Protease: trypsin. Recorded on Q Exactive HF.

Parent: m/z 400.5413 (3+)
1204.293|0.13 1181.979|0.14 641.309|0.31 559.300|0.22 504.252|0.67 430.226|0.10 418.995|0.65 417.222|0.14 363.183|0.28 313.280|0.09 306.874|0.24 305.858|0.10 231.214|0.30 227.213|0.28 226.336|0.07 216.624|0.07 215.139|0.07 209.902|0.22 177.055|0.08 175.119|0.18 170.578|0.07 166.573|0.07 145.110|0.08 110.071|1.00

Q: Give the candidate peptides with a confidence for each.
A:
1) (itraq4)-MSPVHSQNR | 99%

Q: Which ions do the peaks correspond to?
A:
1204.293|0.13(?) 1181.979|0.14(?) 641.309|0.31(y5) 559.300|0.22(b4) 504.252|0.67(y4) 430.226|0.10(?) 418.995|0.65(?) 417.222|0.14(y3) 363.183|0.28(b2) 313.280|0.09(?) 306.874|0.24(?) 305.858|0.10(?) 231.214|0.30(?) 227.213|0.28(?) 226.336|0.07(?) 216.624|0.07(?) 215.139|0.07(?) 209.902|0.22(?) 177.055|0.08(?) 175.119|0.18(y1) 170.578|0.07(?) 166.573|0.07(?) 145.110|0.08(tag ion) 110.071|1.00(immonium H)

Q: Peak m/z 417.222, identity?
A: Ion: y3. m/z: 417.222. Corresponds to the last 3 residues (QNR), charge 1+.

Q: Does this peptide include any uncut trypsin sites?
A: Missed cleavages: none.